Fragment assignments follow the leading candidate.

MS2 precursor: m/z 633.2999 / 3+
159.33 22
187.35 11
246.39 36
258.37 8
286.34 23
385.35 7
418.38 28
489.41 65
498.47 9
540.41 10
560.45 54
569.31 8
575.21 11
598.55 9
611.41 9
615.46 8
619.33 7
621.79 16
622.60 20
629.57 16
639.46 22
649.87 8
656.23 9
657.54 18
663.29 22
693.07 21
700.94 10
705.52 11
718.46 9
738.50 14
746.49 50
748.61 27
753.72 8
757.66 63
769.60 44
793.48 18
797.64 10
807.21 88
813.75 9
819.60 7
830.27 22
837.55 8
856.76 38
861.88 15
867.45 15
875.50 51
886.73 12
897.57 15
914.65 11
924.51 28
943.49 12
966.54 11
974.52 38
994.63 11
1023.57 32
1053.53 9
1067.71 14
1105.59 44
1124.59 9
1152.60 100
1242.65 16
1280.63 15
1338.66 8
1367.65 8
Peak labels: imm(W) at 159.33 | y2 at 246.39 | b3 at 286.34 | b4 at 385.35 | y4 at 418.38 | y5 at 489.41 | y6 at 560.45 | y11^2 at 621.79 | y12^2 at 657.54 | y13^2 at 693.07 | b13^2 at 705.52 | y7 at 746.49 | y14-H2O^2 at 748.61 | y14^2 at 757.66 | b15^2 at 769.60 | b8 at 793.48 | y15^2 at 807.21 | y16^2 at 856.76 | y8 at 875.50 | b9 at 924.51 | y9 at 974.52 | b10 at 1023.57 | y10 at 1105.59 | b11 at 1152.60 | y11 at 1242.65 | b12 at 1338.66
Proposed sequence: ADVVEAAHMVEWAAGDAR [0.99]
Modifications: none | Error: -0.5 ppm | Matched intensity: 68% | Backbone bonds with an ion: 15 of 17 | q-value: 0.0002 | Measured neutral mass: 1896.878 Da | Residues whose order the peaks leave open: A1-D2, A17-R18

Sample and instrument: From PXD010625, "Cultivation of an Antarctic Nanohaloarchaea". The protease here was trypsin. Instrument | Orbitrap Fusion Lumos. Fragment masses are of low resolution, good to about 0.5 m/z.